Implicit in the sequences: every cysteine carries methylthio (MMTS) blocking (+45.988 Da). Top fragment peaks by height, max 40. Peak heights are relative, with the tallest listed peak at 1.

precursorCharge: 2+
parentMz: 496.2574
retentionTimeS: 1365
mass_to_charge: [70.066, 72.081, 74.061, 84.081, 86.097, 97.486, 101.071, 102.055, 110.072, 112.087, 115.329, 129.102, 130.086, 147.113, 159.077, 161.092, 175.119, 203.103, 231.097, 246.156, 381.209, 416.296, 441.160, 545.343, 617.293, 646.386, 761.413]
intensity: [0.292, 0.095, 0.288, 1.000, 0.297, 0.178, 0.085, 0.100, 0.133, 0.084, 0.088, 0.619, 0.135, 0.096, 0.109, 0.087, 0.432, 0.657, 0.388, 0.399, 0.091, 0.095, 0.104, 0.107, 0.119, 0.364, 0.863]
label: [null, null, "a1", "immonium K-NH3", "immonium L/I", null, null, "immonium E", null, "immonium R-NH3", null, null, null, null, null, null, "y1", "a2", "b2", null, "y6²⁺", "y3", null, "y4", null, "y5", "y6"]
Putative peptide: TEDTEIKR
Probability: 99%
Lower-ranked matches: n/a
Modifications: none
Molecular formula: C40H70N12O17
Precursor error: +2.1 ppm
Cleavages seen: 5 of 7
From protein: E3 ubiquitin-protein ligase PEP5 (PEP5, P12868)
Taxon: Saccharomyces cerevisiae

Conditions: Sampled organism(s): Saccharomyces cerevisiae. Sample details: material: whole cell lysate, affinity pulldown eluate; medium: YPD; time: mid-exponential phase. Protein digestion was performed with trypsin. Note that the instrument was Q Exactive.